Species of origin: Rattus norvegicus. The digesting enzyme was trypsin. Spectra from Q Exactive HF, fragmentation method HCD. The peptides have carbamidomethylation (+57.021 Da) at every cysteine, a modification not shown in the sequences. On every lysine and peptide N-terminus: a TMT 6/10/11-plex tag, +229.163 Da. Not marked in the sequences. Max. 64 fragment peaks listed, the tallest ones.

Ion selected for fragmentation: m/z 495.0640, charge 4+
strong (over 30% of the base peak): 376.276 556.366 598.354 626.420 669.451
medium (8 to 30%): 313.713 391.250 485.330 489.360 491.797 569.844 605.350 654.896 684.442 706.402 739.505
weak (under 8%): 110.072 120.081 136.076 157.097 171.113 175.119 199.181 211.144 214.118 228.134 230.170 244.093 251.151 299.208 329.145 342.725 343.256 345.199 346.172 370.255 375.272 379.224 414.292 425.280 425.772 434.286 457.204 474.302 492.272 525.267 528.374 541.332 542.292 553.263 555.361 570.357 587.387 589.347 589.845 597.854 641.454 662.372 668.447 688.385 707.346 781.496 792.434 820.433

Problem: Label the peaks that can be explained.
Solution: 376.276 y1; 489.360 y2; 626.420 y3; 313.713 y3++; 739.505 y4; 370.255 y4++; 434.286 y5++; 491.797 y6++; 541.332 y7++; 569.844 y8++; 598.354 y9++; 654.896 y10++; 343.256 b1; 414.292 b2; 485.330 b3; 556.366 b4; 669.451 b5; 425.772 y5-NH3++; 589.347 y9-H2O++; 589.845 y9-NH3++; 528.374 a4; 641.454 a5; 157.097 internal GV; 171.113 internal LG; 214.118 internal AAA; 228.134 internal LGG; 244.093 internal DQ; 251.151 internal IH; 329.145 internal GGVD; 110.072 H immonium; 230.170 intact tag

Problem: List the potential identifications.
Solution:
1. LAAAILGGVDQIHIK | 99%

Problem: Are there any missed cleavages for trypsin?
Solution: No.

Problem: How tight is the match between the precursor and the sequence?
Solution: The m/z calculates to 495.0620, so the error is +4.1 ppm.

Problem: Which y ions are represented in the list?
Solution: y1, y2, y3, y4, y5, y6, y7, y8, y9 and y10.

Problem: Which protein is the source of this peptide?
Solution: rRNA 2'-O-methyltransferase fibrillarin (Fbl, P22509), residues 150 to 164 (not unique: other genes encoding it, 1).